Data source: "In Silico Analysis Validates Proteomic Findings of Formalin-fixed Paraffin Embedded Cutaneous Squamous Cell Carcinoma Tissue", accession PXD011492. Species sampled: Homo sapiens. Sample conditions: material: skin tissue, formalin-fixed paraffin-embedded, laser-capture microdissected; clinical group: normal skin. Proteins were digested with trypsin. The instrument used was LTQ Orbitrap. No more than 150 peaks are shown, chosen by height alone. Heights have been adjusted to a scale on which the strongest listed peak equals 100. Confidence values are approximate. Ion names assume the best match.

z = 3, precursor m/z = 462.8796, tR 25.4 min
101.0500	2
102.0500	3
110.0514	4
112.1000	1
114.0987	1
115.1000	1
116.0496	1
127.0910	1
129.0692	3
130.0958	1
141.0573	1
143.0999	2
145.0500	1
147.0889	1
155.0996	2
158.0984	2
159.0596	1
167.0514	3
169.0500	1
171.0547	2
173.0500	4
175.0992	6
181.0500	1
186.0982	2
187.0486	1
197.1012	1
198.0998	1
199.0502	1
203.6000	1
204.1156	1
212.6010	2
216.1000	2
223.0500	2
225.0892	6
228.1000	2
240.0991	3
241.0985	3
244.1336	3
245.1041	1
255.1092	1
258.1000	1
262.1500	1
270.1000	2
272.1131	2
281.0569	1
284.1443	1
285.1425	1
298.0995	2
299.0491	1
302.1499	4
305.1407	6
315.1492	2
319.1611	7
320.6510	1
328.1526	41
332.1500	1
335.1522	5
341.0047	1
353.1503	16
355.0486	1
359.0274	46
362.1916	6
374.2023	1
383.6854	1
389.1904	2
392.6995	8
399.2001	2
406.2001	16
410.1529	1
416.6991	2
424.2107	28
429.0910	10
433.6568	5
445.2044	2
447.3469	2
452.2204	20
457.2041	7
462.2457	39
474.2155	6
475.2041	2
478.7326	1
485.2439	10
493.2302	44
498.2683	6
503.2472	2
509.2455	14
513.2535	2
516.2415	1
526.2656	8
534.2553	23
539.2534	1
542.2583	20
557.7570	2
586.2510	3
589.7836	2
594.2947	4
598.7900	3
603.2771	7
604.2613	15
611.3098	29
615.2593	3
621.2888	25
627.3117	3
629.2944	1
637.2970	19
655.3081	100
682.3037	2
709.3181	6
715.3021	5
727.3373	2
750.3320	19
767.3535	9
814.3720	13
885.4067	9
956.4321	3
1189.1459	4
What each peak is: 262.1500 = y_2 +SR | 406.2001 = y_4 +SG | 203.6000 = y_4^2 | 493.2302 = y_5 +S | 621.2888 = y_6 +Q | 750.3320 = y_7 +E | 353.1503 = b_3 +HSQ | 452.2204 = b_4 +V | 509.2455 = b_5 +G | 637.2970 = b_6 +Q | 244.1336 = y_2-H2O | 603.2771 = y_6-H2O | 604.2613 = y_6-NH3 | 197.1012 = a_2 | 457.2041 = prec-NH3^3
Sequences that fit: {"HSQVGQEQSSGSR": "99%"}
Formula: C53H87N21O23
Calculated mass: 1385.6284 Da
Cleavages seen: 8 of 12
Protein: Filaggrin (FLG, P20930)
Residues: 1249-1261
Taxon: Homo sapiens
Neutral mass: 1385.617 Da